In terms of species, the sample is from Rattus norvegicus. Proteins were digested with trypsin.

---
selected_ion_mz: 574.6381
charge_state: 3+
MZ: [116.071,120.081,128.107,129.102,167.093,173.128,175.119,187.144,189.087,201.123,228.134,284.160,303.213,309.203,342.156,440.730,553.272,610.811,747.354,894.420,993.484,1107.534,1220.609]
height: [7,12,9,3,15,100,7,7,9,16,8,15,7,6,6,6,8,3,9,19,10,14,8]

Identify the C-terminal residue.
Arginine (R).

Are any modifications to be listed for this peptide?
Yes, it carries carbamidomethylation on H10.

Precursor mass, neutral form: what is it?
M = (m/z − 1.00728) × 3 = 1720.892 Da.

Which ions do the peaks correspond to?
175.119 y1; 553.272 y4; 747.354 y5; 894.420 y6; 993.484 y7; 1107.534 y8; 1220.609 y9; 610.811 y9^2; 201.123 b2; 173.128 a2; 189.087 int. ST; 228.134 int. IN; 342.156 int. FH(cam); 120.081 Imm-F

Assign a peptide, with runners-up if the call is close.
SISTIINVFH(cam)QYSR
Match probability: 90%

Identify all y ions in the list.
y1, y4, y5, y6, y7, y8 and y9.

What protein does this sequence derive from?
Protein S100-A9 (S100a9, P50116), residues 12 to 25.